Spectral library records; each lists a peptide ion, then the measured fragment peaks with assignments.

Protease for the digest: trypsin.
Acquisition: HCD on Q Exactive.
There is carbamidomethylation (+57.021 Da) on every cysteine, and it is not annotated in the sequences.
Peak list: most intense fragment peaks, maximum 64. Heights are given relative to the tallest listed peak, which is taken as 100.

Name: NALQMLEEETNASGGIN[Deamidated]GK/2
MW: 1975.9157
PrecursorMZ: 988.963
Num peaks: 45
120.081 48
129.102 53 y1-H2O
147.113 45 y1
153.626 22
158.092 58 a2
162.774 17
175.096 21
175.118 36
186.087 71 b2
187.107 20 y2-NH3
200.139 32
204.135 50 y2
209.091 19
226.119 36
228.134 52 GGI internal
240.135 25
242.149 52
260.105 31
284.123 22
299.172 100 b3
299.204 26
301.097 20
304.924 18
313.188 19 ALQ internal
319.161 92 y3
341.216 30
355.162 24
427.230 28 b4
470.480 26
471.293 28
546.291 33 y6
558.270 20 b5
633.323 45 y7
836.459 28
846.570 21
866.402 25
919.429 30
927.589 30
998.966 21
1048.971 20
1129.595 53
1242.694 20
1250.836 21
1300.744 30
1307.568 23
Confidence in the match: 0.95

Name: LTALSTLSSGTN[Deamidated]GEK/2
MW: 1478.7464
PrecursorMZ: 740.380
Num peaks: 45
128.611 11
129.103 58 y1-H2O
135.523 11
136.076 26
142.123 14
147.113 26 y1
157.134 24
173.092 25 TA internal
187.144 29 a2
197.129 67 b2-H2O
201.124 14 LS internal
203.122 20
212.104 14
215.140 15 b2
231.116 13
244.129 13
251.149 13
254.153 13
268.165 100 b3-H2O
284.162 16
286.177 44 b3
299.063 14
301.105 16
333.175 27 y3
355.198 27
369.252 15
400.221 16
408.158 15
448.204 43 y4
508.757 14
606.279 16 y6
611.327 17
638.785 13
650.352 14
693.307 33 y7
780.340 48 y8
868.458 14
893.433 19
994.470 21 y10
999.588 15
1028.464 21
1063.486 17 y11-H2O
1081.503 42 y11
1082.493 26
1265.625 16 y13
Confidence in the match: 0.98